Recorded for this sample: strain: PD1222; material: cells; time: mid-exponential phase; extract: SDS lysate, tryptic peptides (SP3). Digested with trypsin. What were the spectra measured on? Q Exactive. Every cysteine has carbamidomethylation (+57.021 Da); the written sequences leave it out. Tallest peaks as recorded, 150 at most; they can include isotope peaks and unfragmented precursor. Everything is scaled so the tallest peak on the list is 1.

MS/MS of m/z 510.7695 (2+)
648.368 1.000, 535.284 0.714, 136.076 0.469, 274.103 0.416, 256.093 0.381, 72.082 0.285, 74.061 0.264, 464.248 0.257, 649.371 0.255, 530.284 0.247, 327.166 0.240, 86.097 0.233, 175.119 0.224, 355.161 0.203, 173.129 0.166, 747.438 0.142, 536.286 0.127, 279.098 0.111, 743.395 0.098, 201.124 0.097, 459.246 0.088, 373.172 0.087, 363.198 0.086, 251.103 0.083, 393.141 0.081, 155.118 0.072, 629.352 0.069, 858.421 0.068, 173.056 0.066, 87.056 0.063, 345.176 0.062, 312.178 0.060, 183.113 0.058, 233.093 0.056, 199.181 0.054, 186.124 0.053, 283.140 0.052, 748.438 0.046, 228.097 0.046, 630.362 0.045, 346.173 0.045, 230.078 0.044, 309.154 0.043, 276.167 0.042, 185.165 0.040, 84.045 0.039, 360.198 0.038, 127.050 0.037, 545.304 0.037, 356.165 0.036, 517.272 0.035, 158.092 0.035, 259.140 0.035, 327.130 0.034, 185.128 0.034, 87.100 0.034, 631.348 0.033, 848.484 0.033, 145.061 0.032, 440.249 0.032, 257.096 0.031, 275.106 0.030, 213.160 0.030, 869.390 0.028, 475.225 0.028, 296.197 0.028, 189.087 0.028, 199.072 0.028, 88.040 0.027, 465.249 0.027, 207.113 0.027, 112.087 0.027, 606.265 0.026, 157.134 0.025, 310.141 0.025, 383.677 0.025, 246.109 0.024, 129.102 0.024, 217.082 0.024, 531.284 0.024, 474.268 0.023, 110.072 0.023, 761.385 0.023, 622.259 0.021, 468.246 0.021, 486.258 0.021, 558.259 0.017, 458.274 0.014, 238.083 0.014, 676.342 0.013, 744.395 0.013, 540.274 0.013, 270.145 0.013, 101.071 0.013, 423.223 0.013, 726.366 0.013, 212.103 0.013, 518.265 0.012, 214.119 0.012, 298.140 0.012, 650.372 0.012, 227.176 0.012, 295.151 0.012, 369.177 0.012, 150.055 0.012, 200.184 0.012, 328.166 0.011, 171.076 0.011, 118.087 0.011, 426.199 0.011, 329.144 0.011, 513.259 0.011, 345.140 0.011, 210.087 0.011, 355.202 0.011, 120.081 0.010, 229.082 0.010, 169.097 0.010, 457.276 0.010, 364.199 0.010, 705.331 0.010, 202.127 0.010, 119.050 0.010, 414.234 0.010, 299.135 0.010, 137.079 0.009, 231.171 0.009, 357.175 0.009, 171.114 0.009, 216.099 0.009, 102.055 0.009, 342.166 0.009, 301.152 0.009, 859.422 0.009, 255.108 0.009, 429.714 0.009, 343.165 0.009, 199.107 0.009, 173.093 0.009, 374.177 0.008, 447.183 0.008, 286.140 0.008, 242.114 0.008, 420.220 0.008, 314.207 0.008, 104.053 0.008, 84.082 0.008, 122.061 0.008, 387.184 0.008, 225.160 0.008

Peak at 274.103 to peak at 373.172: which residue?
Observed 99.069, residue mass 99.068, matched to valine (V).

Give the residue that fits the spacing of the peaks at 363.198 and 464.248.
Measured gap 101.050 versus residue mass 101.048: a match to threonine (T).

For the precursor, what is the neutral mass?
It comes to 1019.524 Da, via (m/z − 1.00728) × 2.

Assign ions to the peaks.
72.082 imm(V) | 74.061 imm(T) | 86.097 imm(L/I) | 87.100 imm(L/I) isotope | 88.040 imm(D) | 112.087 imm(R-NH3) | 145.061 a2 | 157.134 int. LA-CO | 158.092 y1-NH3 | 171.076 int. TS-H2O | 173.056 b2 | 173.093 int. AT | 173.129 int. TV-CO | 175.119 y1 | 183.113 int. TV-H2O | 185.128 int. LA | 185.165 int. VL-CO | 189.087 int. TS | 199.072 int. DT-H2O | 201.124 int. TV | 202.127 int. TV isotope | 213.160 int. VL | 217.082 int. DT | 246.109 a3 | 256.093 b3-H2O | 257.096 b3-H2O isotope | 259.140 y2-NH3 | 274.103 b3 | 275.106 b3 isotope | 276.167 y2 | 296.197 int. TVL-H2O | 314.207 int. TVL | 345.176 a4 | 346.173 y3-NH3 | 355.161 b4-H2O | 356.165 b4-H2O isotope | 363.198 y3 | 364.199 y3 isotope | 373.172 b4 | 374.177 b4 isotope | 464.248 y4 | 465.249 y4 isotope | 468.246 b5-H2O | 486.258 b5 | 517.272 y5-H2O | 535.284 y5 | 536.286 y5 isotope | 631.348 y6-NH3 | 648.368 y6 | 649.371 y6 isotope | 650.372 y6 2nd isotope | 747.438 y7 | 748.438 y7 isotope | 848.484 y8

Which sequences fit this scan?
GDTVLATSTR - 99%
Looks chimeric with: YDNVAFHR, 2+, precursor 511.25. Ions: 279.098 b2 | 312.178 y2 | 393.141 b3 | 459.246 y3 | 530.284 y4 | 629.352 y5 | 743.395 y6 | 858.421 y7